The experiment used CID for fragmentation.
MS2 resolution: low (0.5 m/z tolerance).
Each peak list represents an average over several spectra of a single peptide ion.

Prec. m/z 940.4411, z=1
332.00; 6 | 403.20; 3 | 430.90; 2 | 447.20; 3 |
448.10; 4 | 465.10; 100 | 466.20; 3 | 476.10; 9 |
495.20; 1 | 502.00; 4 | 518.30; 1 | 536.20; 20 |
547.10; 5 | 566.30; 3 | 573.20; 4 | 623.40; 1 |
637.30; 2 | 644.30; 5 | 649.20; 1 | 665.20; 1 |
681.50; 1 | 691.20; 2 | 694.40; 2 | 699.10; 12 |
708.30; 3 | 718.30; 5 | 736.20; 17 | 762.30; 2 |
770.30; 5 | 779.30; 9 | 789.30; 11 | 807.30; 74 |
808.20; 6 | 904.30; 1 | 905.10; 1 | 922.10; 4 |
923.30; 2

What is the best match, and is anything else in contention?
GLAYAPYAD, very strong, 99%

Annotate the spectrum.
465.10 → y4
466.20 → y4+i
476.10 → b5
536.20 → y5
699.10 → y6
718.30 → b7-H2O
736.20 → b7
779.30 → a8
789.30 → b8-H2O
807.30 → b8
808.20 → b8+i